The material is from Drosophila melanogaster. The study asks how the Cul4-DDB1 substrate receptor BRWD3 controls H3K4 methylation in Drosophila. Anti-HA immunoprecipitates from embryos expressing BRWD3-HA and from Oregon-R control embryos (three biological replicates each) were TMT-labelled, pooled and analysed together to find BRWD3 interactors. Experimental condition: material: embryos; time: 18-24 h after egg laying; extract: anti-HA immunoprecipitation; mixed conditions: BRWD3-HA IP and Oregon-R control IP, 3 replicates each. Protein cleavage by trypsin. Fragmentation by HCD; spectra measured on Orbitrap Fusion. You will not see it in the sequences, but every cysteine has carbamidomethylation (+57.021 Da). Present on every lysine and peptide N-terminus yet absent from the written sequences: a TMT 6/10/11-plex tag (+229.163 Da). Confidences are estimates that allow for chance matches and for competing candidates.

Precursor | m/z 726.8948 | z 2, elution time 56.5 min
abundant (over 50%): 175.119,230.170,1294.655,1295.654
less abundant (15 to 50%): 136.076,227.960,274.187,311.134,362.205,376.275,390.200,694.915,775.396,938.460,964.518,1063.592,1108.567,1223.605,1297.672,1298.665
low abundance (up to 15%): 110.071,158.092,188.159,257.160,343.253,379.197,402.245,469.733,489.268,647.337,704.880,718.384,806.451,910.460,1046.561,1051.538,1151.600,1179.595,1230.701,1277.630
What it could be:
1. CVGTQYLGAVR, probability 99%
Modified residues: only the fixed ones
Precursor error: -0.5 ppm
Share of listed intensity explained: 60%
Backbone bonds with an ion: 9 of 10
Stretches of unproven order: G3-T4
What each peak is: 136.08 imm(Y), 158.09 y1-17, 175.12 y1, 230.17 cleaved tag, 257.16 y2-17, 274.19 y2, 362.21 a1, 390.20 b1, 402.25 y4, 489.27 b2, 647.34 b4, 718.38 p-17(2+), 775.40 b5, 806.45 y7, 910.46 a6, 938.46 b6, 964.52 y9, 1046.56 y10-17, 1051.54 b7, 1063.59 y10, 1108.57 b8, 1151.60 a9, 1179.60 b9